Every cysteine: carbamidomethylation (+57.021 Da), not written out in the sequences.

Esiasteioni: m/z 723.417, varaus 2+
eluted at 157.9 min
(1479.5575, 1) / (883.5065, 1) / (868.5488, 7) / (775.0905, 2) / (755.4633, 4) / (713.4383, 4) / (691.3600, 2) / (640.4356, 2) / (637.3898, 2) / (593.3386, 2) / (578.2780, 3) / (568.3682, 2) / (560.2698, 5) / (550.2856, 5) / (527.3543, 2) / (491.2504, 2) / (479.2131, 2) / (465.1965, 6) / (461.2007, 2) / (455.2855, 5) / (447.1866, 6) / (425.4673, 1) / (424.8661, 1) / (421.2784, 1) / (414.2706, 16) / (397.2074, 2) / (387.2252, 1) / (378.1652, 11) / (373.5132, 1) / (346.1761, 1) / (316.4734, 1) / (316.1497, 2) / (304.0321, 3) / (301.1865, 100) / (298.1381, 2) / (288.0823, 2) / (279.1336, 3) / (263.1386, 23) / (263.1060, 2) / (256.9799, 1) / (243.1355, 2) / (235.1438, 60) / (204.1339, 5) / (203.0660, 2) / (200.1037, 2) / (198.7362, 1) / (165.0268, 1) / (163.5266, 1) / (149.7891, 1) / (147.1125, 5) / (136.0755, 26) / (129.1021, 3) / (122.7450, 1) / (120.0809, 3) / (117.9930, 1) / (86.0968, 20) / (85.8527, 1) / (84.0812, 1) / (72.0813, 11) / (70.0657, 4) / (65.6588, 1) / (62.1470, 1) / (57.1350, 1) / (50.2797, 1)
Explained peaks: 147.1125 [y1 +K], 204.1339 [y2 +G], 301.1865 [y3 +P], 414.2706 [y4 +I], 527.3543 [y5 +L], 640.4356 [y6 +L], 755.4633 [y7 +D], 868.5488 [y8 +I], 263.1386 [b2 +YV], 378.1652 [b3 +D], 465.1965 [b4 +S], 578.2780 [b5 +I], 691.3600 [b6 +I], 129.1021 [y1-H2O], 447.1866 [b4-H2O], 560.2698 [b5-H2O], 235.1438 [a2], 550.2856 [a5], 203.0660 [int(DS)], 298.1381 [int(DSI-H2O)], 316.1497 [int(DSI)], 455.2855 [int(IIDL)], 70.0657 [imm(P)], 72.0813 [imm(V)], 84.0812 [imm(K-NH3)], 86.0968 [imm(L/I)], 136.0755 [imm(Y)]
Sequence: YVDSIIDLLIPGK
Certainty: 0.99
Other candidates: none found
Modified residues: none
Elemental formula: C68H112N14O20
Calculated mass: 1444.8177 Da
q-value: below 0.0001
Protein: NAD-specific glutamate dehydrogenase (CNAG_00879, J9VU39)
Neutral mass: 1444.819 Da

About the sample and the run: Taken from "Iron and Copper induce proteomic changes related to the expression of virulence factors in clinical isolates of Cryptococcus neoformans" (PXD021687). The sample is from Cryptococcus neoformans VNI. Conditions of this sample: strain: clinical isolate 2807 (VNI); material: cytoplasmic protein extract of yeast cells; medium: minimal medium. The sample was digested using trypsin. Measured on Q Exactive HF.